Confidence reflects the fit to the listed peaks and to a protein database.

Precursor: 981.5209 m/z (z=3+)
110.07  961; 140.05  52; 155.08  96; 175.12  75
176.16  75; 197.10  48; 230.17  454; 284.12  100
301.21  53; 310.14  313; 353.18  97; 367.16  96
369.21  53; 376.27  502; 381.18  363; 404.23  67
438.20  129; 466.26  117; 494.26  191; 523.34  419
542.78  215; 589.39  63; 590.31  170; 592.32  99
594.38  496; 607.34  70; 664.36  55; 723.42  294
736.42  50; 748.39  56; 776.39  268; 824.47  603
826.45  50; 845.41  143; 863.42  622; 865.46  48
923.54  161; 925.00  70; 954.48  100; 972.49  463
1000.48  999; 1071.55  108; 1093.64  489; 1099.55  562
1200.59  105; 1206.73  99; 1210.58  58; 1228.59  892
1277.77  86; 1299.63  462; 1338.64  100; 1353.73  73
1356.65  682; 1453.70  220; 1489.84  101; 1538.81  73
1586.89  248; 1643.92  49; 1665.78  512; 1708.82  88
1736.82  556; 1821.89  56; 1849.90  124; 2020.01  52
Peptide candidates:
- [TMT6plex]-SSWWSHVEAGPPDAILGVTEAFK[TMT6plex], probability 0.99
Mods: a TMT 6/10/11-plex tag on the N-terminus and a TMT 6/10/11-plex tag on K23 | Intensity explained: 89% | Bond coverage: 19 of 22 | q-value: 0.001 | Source protein: Aspartate aminotransferase (NEMVEDRAFT_v1g86861, A7RMR5) | Protein positions: 8-30 | Species: Nematostella vectensis | Measured neutral mass: 2941.541 Da | Residues whose order the peaks leave open: S1-S2, P12-D13, L16-G17
Assignments:
376.27 y1
523.34 y2
594.38 y3
723.42 y4
824.47 y5
923.54 y6
1093.64 y8
1206.73 y9
1277.77 y10
1489.84 y12
1586.89 y13
1643.92 y14
404.23 b2
590.31 b3
776.39 b4
863.42 b5
1000.48 b6
1099.55 b7
1228.59 b8
1299.63 b9
1356.65 b10
1453.70 b11
1665.78 b13
1736.82 b14
1849.90 b15
2020.01 b17
736.42 y12-H2O(2+)
845.41 b5-H2O
1210.58 b8-H2O
1338.64 b10-H2O
748.39 a4
972.49 a6
1071.55 a7
1200.59 a8
1708.82 a14
155.08 int. GP
284.12 int. PDA
310.14 int. PPD
367.16 int. GPPD
381.18 int. PPDA
494.26 int. PPDAI
607.34 int. PPDAIL
110.07 H immonium
230.17 tag ion

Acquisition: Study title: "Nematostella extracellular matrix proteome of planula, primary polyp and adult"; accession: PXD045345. Sample organism: Nematostella vectensis. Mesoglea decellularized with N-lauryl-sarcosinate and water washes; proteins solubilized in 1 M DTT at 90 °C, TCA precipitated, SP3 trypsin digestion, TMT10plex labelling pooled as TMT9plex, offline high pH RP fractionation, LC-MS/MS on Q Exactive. Conditions of this sample: material: decellularized mesoglea (extracellular matrix). Protease: trypsin. The measurements were made on Q Exactive.